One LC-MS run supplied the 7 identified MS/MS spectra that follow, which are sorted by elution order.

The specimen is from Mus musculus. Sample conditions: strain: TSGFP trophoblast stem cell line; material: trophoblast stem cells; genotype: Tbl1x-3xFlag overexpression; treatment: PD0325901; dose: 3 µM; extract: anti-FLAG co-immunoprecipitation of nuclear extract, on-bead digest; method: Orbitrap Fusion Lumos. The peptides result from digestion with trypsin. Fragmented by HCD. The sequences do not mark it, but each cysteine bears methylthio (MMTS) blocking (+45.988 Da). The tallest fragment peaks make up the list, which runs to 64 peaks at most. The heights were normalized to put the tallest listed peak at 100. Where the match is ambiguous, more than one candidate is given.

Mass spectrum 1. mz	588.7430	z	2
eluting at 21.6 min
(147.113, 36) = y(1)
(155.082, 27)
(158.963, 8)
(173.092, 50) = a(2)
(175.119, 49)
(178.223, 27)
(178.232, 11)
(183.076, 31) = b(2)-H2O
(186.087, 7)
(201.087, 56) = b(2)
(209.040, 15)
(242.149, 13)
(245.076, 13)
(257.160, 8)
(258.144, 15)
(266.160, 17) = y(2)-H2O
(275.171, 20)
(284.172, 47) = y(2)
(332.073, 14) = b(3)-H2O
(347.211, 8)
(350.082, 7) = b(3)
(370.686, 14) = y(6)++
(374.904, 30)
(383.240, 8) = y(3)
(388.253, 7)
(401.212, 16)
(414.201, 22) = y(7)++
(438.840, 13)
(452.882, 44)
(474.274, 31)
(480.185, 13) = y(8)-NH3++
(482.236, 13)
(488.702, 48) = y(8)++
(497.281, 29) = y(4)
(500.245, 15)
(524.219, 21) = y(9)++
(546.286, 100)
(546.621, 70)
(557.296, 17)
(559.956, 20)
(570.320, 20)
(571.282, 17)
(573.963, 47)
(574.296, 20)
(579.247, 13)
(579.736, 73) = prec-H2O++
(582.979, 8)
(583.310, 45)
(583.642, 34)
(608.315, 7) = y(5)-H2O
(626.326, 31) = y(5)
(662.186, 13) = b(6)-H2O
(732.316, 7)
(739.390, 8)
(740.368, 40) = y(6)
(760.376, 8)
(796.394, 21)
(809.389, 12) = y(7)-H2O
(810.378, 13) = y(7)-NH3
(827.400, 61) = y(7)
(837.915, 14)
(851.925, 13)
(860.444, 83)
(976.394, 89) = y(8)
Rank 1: EACSNENVHK
Confidence: 99%
Chemical formula: C45H73N15O18S2; Share of listed intensity explained: 44%; From protein: RNA-binding protein FXR2 (Fxr2, Q9WVR4)

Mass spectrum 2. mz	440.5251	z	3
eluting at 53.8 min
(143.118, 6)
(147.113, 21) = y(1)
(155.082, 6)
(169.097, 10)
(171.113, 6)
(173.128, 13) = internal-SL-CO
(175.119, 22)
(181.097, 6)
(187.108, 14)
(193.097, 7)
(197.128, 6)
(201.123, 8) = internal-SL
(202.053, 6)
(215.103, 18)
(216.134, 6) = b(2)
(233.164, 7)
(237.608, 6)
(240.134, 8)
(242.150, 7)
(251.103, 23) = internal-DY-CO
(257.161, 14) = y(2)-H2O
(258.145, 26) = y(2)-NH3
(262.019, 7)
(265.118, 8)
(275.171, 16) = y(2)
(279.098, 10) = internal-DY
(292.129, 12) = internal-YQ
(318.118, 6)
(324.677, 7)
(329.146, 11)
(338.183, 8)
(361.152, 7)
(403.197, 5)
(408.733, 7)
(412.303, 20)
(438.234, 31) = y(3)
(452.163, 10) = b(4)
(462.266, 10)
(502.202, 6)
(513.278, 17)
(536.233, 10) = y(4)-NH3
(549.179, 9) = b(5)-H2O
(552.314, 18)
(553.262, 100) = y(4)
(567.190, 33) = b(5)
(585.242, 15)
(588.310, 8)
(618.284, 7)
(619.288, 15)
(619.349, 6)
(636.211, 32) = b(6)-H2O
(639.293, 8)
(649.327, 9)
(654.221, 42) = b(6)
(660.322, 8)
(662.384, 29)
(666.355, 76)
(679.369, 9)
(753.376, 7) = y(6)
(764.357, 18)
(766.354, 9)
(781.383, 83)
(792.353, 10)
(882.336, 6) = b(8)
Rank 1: KSSCDSLDYQK
Confidence: 99%
Chemical formula: C53H86N14O21S2; Share of listed intensity explained: 43%; From protein: Origin recognition complex subunit 1 (Orc1, Q9Z1N2)

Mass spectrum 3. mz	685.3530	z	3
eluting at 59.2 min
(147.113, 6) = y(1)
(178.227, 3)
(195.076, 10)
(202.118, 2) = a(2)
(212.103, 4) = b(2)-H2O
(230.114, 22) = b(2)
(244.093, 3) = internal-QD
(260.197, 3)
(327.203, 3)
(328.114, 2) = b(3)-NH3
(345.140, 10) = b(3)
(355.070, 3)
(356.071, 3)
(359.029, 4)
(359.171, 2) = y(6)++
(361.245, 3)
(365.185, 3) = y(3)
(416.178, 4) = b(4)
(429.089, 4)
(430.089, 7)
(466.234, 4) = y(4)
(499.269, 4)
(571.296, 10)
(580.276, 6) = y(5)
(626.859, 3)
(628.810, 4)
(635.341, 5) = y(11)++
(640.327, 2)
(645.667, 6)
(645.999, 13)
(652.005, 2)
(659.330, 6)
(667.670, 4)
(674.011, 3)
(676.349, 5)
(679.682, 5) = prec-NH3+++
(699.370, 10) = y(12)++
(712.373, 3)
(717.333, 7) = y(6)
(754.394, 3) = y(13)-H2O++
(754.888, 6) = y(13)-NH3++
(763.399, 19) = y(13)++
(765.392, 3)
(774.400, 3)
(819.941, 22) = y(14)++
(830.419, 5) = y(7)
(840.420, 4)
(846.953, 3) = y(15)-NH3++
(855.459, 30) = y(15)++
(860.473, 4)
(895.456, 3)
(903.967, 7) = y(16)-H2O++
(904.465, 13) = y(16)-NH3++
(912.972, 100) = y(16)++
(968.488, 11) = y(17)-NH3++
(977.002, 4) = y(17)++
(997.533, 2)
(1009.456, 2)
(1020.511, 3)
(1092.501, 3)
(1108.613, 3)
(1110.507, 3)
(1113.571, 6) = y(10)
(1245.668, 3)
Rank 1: TQDALQQRPSVLHNTSMK
Confidence: 99%
Chemical formula: C85H144N28O29S; Share of listed intensity explained: 69%; From protein: Nuclear receptor corepressor 2 (Ncor2, Q9WU42)

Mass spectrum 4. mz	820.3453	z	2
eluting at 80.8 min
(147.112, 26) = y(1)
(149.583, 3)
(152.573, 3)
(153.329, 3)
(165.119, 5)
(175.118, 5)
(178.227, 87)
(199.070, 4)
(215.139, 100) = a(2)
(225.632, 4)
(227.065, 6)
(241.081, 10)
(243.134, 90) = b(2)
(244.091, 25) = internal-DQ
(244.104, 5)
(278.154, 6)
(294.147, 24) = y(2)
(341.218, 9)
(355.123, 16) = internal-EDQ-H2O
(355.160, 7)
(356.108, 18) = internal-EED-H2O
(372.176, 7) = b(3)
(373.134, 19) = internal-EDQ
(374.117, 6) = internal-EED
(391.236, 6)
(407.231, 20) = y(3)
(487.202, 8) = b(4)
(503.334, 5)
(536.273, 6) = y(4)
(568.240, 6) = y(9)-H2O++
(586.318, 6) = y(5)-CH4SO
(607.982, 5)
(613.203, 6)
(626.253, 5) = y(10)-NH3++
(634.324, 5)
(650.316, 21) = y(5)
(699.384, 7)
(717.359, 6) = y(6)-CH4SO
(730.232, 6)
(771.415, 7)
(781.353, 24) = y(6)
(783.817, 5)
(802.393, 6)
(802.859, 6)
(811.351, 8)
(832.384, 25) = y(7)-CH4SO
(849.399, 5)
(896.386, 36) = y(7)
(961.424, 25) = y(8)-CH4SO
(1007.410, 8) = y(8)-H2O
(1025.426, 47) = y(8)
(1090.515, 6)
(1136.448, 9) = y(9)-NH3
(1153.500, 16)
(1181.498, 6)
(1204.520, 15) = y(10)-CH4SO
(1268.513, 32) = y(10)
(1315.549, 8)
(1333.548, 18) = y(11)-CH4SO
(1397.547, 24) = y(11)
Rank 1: LEEDQEDMNELM[Oxidation]K
Confidence: 98%
Chemical formula: C65H106N16O29S2; Share of listed intensity explained: 71%; From protein: Unconventional myosin-XVIIIa (Myo18a, Q9JMH9)

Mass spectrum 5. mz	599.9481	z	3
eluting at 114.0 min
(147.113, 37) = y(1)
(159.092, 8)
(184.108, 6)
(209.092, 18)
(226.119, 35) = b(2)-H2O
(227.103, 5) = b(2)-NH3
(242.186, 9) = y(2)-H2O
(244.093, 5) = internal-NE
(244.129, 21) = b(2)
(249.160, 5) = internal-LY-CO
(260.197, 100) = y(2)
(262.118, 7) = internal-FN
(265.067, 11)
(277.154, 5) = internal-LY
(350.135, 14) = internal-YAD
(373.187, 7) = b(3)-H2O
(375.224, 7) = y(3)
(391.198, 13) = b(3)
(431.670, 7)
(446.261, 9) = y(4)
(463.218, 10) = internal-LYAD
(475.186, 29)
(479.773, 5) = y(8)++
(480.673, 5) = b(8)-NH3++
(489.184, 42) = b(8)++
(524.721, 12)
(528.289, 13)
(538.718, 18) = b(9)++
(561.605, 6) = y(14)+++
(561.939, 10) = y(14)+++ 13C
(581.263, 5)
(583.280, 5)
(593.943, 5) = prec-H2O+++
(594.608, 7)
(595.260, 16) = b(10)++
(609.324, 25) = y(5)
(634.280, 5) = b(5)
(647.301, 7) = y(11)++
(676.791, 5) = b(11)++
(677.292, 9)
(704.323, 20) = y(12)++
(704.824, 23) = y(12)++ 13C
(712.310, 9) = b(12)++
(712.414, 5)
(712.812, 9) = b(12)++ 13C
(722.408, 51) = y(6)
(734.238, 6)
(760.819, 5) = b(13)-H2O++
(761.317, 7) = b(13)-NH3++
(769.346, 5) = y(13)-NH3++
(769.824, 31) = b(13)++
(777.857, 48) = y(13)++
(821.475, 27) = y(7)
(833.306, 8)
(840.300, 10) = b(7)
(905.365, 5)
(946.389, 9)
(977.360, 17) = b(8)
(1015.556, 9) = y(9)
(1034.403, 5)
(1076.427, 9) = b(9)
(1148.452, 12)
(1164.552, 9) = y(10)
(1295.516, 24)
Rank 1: DKFNECGHVLYADIK
Confidence: 99%
Chemical formula: C79H120N20O24S2; Share of listed intensity explained: 78%; From protein: Heterogeneous nuclear ribonucleoprotein M (Hnrnpm, Q9D0E1)

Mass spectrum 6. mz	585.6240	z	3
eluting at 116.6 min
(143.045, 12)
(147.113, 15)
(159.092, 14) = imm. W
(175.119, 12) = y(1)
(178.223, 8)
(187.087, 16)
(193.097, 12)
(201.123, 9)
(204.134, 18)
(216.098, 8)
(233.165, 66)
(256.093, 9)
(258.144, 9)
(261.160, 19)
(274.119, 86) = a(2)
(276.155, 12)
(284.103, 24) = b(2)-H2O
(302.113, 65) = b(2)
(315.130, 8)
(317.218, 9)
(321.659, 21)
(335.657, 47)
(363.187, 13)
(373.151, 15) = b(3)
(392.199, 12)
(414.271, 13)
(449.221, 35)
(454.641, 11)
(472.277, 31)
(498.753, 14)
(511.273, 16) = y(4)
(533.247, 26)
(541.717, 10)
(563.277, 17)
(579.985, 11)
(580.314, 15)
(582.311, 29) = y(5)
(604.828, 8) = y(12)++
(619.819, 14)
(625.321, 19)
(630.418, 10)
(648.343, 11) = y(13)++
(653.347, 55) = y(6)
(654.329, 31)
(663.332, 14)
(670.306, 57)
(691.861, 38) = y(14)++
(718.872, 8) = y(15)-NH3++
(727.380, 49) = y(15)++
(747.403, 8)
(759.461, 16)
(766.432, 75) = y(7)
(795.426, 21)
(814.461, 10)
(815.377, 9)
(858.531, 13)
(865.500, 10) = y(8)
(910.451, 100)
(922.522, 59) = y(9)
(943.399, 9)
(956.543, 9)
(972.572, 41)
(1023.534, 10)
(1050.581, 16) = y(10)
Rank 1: DWASSSAQGVIAAAQHR
Confidence: 99%
Chemical formula: C74H115N25O25; Share of listed intensity explained: 40%; From protein: Transcription factor 20 (Tcf20, Q9EPQ8)
Probably co-isolated: RDFNHINVELSLLGK [z=3] - 147.113 is y(1); 204.134 is y(2); 317.218 is y(3); 533.247 is b(4); 630.418 is y(6); 670.306 is b(5); 759.461 is y(7); 858.531 is y(8); 972.572 is y(9)

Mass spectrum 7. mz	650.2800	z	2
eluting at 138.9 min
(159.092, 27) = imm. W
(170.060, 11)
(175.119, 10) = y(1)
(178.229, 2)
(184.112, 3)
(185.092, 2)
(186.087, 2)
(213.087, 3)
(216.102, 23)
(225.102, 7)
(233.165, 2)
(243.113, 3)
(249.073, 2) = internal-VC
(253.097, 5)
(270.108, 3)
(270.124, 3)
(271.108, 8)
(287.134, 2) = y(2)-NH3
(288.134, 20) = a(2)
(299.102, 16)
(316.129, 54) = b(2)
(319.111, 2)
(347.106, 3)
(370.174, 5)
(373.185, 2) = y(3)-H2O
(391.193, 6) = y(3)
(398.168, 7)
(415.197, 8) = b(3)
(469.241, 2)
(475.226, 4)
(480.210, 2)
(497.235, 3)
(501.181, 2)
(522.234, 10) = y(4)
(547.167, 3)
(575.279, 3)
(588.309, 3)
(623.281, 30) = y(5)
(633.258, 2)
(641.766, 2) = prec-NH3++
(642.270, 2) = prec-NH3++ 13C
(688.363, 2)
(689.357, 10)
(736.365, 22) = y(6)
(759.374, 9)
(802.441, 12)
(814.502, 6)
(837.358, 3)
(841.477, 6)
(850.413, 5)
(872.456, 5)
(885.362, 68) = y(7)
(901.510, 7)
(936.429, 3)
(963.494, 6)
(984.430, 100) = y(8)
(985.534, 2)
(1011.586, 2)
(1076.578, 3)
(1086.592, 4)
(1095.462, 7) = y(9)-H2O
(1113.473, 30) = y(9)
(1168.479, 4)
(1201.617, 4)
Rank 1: WEVCLTMSER
Confidence: 99%
Chemical formula: C54H86N14O17S3; Share of listed intensity explained: 64%; From protein: DNA topoisomerase 2-alpha (Top2a, Q01320)